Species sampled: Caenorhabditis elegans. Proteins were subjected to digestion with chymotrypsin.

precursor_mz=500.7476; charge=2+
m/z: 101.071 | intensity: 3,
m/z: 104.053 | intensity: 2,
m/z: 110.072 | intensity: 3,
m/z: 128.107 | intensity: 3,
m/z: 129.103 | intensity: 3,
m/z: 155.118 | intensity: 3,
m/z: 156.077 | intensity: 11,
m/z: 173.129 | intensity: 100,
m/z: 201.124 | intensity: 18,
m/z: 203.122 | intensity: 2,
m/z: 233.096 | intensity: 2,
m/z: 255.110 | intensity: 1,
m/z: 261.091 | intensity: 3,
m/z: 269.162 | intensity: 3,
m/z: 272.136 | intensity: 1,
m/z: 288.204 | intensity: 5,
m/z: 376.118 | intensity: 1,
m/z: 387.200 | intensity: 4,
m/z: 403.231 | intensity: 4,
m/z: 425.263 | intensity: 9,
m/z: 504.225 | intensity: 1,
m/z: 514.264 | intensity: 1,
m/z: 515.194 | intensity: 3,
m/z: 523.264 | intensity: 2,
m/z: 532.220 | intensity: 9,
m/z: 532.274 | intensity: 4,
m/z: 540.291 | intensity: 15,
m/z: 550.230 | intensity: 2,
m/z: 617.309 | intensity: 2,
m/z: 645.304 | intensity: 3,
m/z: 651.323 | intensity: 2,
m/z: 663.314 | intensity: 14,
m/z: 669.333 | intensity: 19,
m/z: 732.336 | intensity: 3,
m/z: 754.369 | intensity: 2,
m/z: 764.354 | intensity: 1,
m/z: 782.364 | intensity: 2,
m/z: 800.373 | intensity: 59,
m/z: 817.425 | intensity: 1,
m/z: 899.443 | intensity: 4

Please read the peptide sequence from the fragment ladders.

Taking the precursor at m/z 500.7476 with its charge of 2+, we get a neutral mass of 999.481 Da.

Reading from the C-terminal end, the y series starts at water plus a proton (19.018):
y1 156.077: +137.059 = H
y2 269.162: +113.085 = L/I
y3 425.263: +156.101 = R
y4 540.291: +115.028 = D
y5 669.333: +129.042 = E
y6 800.373: +131.040 = M
y7 899.443: +99.070 = V
Delta mass, final y ion to intact peptide (MH+): 101.04 = T

Start at 1.007 (a proton) and follow the b series from the N-terminus:
b2 201.124: +200.117 = tentatively L/I + S, or T + V, order unknown
b(n) 732.336: +531.212 = residues left unassigned
From: last b ion; to: whole peptide (MH+ - H2O); difference: 250.14 = tentatively H + L/I, order unknown

The peptide in the match is TVMEDRLH, at 999.481 Da by calculation. The steps do not tell L from I, so the letters chosen there are not shown by the ladders.

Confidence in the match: 99%
What each peak is: 104.053 = immonium M, 110.072 = immonium H, 156.077 = y_1, 173.129 = a_2, 201.124 = b_2, 233.096 = ME-CO internal, 261.091 = ME internal, 269.162 = y_2, 272.136 = DR internal, 376.118 = MED internal, 425.263 = y_3, 514.264 = EDRL internal, 523.264 = y_4-NH3, 532.220 = MEDR internal, 540.291 = y_4, 651.323 = y_5-H2O, 669.333 = y_5, 732.336 = b_6, 782.364 = y_6-H2O, 800.373 = y_6, 899.443 = y_7